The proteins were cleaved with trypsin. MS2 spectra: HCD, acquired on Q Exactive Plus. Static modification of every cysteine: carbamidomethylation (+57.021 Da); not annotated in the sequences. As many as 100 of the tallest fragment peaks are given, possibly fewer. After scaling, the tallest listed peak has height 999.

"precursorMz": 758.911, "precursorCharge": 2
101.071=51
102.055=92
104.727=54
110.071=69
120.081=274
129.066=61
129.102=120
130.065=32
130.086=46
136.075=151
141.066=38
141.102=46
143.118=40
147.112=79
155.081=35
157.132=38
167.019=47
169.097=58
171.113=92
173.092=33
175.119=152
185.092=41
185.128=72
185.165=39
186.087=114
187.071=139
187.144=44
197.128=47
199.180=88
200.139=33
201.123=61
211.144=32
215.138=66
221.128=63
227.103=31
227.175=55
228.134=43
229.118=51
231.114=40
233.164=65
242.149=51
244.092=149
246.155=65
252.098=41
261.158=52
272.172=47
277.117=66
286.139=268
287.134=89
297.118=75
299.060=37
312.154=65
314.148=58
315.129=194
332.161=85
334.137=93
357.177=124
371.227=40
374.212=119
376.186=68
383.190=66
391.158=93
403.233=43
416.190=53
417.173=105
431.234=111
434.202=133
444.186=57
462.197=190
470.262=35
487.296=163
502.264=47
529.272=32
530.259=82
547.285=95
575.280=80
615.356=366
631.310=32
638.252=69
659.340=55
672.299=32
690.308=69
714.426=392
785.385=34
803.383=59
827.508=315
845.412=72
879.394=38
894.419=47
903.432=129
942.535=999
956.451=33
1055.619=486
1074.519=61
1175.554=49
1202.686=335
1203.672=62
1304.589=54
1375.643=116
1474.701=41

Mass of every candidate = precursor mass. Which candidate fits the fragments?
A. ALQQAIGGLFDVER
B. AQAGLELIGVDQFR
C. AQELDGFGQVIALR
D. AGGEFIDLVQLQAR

Candidate D, AGGEFIDLVQLQAR. Matched ions (b and y): 3 for A, 1 for B, 1 for C and 16 for D.

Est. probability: 99%
Ion assignments: 175.119 -> y1 | 246.155 -> y2 | 374.212 -> y3 | 487.296 -> y4 | 615.356 -> y5 | 714.426 -> y6 | 827.508 -> y7 | 942.535 -> y8 | 1055.619 -> y9 | 1202.686 -> y10 | 129.066 -> b2 | 186.087 -> b3 | 315.129 -> b4 | 462.197 -> b5 | 575.280 -> b6 | 690.308 -> b7 | 297.118 -> b4-H2O | 444.186 -> b5-H2O | 672.299 -> b7-H2O | 785.385 -> b8-H2O | 101.071 -> a2 | 287.134 -> a4 | 434.202 -> a5 | 547.285 -> a6 | 187.071 -> int GE | 200.139 -> int VQ-CO | 201.123 -> int ID-CO | 228.134 -> int VQ | 229.118 -> int ID | 233.164 -> int FI-CO | 242.149 -> int QL | 244.092 -> int GGE | 261.158 -> int FI | 277.117 -> int EF | 334.137 -> int GEF | 376.186 -> int FID | 391.158 -> int GGEF | 102.055 -> immonium E | 120.081 -> immonium F